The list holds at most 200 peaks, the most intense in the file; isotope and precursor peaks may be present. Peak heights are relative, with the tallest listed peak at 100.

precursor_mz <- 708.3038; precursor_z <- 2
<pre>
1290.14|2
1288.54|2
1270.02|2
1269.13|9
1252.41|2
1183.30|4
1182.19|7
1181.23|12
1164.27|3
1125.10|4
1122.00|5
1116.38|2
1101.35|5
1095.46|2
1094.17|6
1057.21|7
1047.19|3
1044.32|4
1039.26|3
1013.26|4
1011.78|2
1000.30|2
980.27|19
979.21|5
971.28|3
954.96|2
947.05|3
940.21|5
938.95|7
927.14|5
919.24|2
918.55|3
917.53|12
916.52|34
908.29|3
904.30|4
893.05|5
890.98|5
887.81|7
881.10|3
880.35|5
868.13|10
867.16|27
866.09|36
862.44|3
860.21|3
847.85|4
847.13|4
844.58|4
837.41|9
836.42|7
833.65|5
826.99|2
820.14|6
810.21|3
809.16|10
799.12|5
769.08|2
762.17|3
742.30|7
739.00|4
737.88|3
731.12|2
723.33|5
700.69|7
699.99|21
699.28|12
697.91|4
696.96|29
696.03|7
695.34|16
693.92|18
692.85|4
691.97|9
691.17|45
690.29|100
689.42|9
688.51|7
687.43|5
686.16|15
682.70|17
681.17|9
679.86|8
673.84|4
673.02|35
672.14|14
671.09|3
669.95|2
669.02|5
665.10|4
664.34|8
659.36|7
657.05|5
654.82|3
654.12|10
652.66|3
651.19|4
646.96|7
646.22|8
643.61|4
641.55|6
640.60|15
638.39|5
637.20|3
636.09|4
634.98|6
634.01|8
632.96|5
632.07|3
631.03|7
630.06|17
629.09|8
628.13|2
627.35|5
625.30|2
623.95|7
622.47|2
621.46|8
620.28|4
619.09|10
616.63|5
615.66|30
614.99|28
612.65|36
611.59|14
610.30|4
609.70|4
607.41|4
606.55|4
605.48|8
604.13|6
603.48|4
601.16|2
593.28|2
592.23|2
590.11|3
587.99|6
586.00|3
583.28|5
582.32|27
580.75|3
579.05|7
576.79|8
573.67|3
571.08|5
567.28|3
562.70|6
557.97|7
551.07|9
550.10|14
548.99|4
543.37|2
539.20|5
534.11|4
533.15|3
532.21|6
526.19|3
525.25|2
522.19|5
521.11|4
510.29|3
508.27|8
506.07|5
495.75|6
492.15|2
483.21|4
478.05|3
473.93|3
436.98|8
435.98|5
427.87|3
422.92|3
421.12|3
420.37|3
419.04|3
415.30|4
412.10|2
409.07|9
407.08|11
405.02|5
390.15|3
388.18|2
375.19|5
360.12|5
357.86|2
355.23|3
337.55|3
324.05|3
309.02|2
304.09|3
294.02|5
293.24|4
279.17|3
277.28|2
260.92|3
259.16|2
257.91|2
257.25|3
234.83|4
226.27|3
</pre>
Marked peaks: y3 +MEK (407.08), y4 +T (508.27), y6 +DA (693.92), y7 +D (809.16), y8 +G (866.09), y9 +L (979.21), y11 +SD (1181.23), b2 +FS (234.83), b4 +SD (436.98), b5 +L (550.10), b12 (1269.13), a4 (409.07), parent-H2O 2+ (699.28), y7 13C (810.21), y11 13C (1182.19), b12 13C (1270.02)
Call: FSSDLGDDATMEK
Confidence in the match: 0.99
Lower-ranked matches: none close
Mods: none
Calculated monoisotopic mass: 1414.5922 Da
Precursor mass error: +0.6 ppm
Explained intensity: 12%
Cleavages seen: 8 of 12
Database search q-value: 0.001
Protein: PsbP C-terminal domain-containing protein (KP509_35G021700, A0A8T2QFQ6)
Protein's organism: Ceratopteris richardii
Precursor neutral mass: 1414.593 Da

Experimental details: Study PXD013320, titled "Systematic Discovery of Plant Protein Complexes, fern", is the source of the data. The biological material was derived from Ceratopteris richardii. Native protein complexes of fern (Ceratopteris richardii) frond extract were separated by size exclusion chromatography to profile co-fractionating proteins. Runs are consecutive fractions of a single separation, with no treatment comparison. The sample: run type: fraction series; material: frond extract; extract: native extract, size exclusion chromatography. Protease: trypsin. Acquisition instrument: Orbitrap Fusion. The fragment scans are low resolution (about ±0.5 m/z).